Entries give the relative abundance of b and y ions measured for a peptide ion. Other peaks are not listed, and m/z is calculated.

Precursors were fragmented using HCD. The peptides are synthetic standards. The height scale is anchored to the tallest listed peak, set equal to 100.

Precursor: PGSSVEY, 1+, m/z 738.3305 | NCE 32
155.081 | 33 [b2]
182.081 | 10 [y1]
242.114 | 72 [b3]
329.146 | 100 [b4]
428.214 | 39 [b5]
557.257 | 47 [b6]

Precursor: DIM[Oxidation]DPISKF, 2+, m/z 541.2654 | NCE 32
166.086 | 18 [y1]
229.118 | 38 [b2]
294.181 | 29 [y2]
296.179 | 6 [y5++]
376.154 | 25 [b3]
381.213 | 43 [y3]
427.210 | 6 [y7++]
491.181 | 12 [b4]
494.297 | 9 [y4]
588.233 | 6 [b5]
591.350 | 100 [y5]
706.377 | 29 [y6]
853.412 | 72 [y7]

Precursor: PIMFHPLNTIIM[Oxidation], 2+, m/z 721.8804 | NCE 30
166.053 | 94 [y1]
211.144 | 15 [b2]
279.137 | 100 [y2]
342.185 | 6 [b3]
392.221 | 3 [y3]
418.728 | 2 [b7++]
475.749 | 9 [b8++]
489.253 | 6 [b4]
493.269 | 2 [y4]
526.273 | 43 [b9++]
582.815 | 3 [b10++]
626.312 | 39 [b5]
723.365 | 3 [b6]
817.449 | 5 [y7]
836.449 | 6 [b7]
950.492 | 8 [b8]
954.508 | 4 [y8]
1051.539 | 25 [b9]
1101.576 | 2 [y9]
1164.623 | 29 [b10]
1232.617 | 4 [y10]
1277.708 | 16 [b11]

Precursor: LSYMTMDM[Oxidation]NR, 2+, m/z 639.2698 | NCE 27
175.119 | 6 [y1]
201.123 | 19 [b2]
289.162 | 2 [y2]
364.187 | 20 [b3]
436.197 | 9 [y3]
457.680 | 6 [y7++]
495.227 | 2 [b4]
539.212 | 19 [y8++]
551.224 | 18 [y4]
596.275 | 2 [b5]
682.265 | 34 [y5]
783.312 | 100 [y6]
914.353 | 50 [y7]
1077.416 | 25 [y8]
1164.448 | 17 [y9]

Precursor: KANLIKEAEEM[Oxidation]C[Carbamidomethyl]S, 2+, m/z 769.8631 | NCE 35
106.050 | 4 [y1]
200.139 | 25 [b2]
266.081 | 100 [y2]
314.182 | 14 [b3]
413.116 | 27 [y3]
427.266 | 32 [b4]
434.766 | 2 [b8++]
499.287 | 2 [b9++]
540.350 | 51 [b5]
542.159 | 2 [y4]
563.809 | 7 [b10++]
637.326 | 9 [b11++]
668.445 | 11 [b6]
670.297 | 9 [y11++]
717.342 | 1 [b12++]
742.238 | 2 [y6]
797.488 | 10 [b7]
868.525 | 11 [b8]
997.568 | 13 [b9]
999.376 | 13 [y8]
1112.460 | 6 [y9]
1126.610 | 12 [b10]
1225.544 | 2 [y10]
1273.646 | 4 [b11]
1339.587 | 2 [y11]
1410.624 | 1 [y12]

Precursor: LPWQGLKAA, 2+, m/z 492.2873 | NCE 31
161.092 | 20 [y2]
211.144 | 14 [b2]
289.187 | 14 [y3]
387.219 | 5 [y7++]
397.223 | 5 [b3]
402.271 | 2 [y4]
435.745 | 100 [y8++]
447.763 | 6 [b8++]
459.293 | 21 [y5]
525.282 | 4 [b4]
582.303 | 19 [b5]
587.351 | 20 [y6]
695.388 | 9 [b6]
773.430 | 34 [y7]
823.482 | 5 [b7]
870.483 | 17 [y8]

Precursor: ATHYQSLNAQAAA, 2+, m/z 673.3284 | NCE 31
161.092 | 24 [y2]
232.129 | 13 [y3]
310.151 | 9 [b3]
360.188 | 5 [y4]
401.198 | 4 [b7++]
458.220 | 38 [b8++]
473.214 | 13 [b4]
493.738 | 100 [b9++]
557.767 | 38 [b10++]
593.286 | 51 [b11++]
601.273 | 23 [b5]
628.805 | 4 [b12++]
688.305 | 13 [b6]
801.389 | 28 [b7]
915.432 | 45 [b8]
986.469 | 46 [b9]
1114.528 | 24 [b10]
1185.565 | 11 [b11]

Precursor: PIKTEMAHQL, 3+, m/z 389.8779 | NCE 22
132.102 | 85 [y1]
211.144 | 18 [b2]
260.160 | 20 [y2]
285.168 | 13 [b5++]
454.737 | 100 [b8++]
468.257 | 13 [y4]
518.766 | 44 [b9++]
535.787 | 53 [y9++]
599.297 | 25 [y5]
829.387 | 16 [y7]

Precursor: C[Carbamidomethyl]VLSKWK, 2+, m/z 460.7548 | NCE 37
147.113 | 57 [y1]
260.106 | 57 [b2]
331.205 | 4 [y5++]
333.192 | 100 [y2]
373.190 | 10 [b3]
380.739 | 2 [y6++]
460.222 | 4 [b4]
461.287 | 21 [y3]
548.319 | 48 [y4]
661.403 | 76 [y5]
760.472 | 10 [y6]
774.397 | 6 [b6]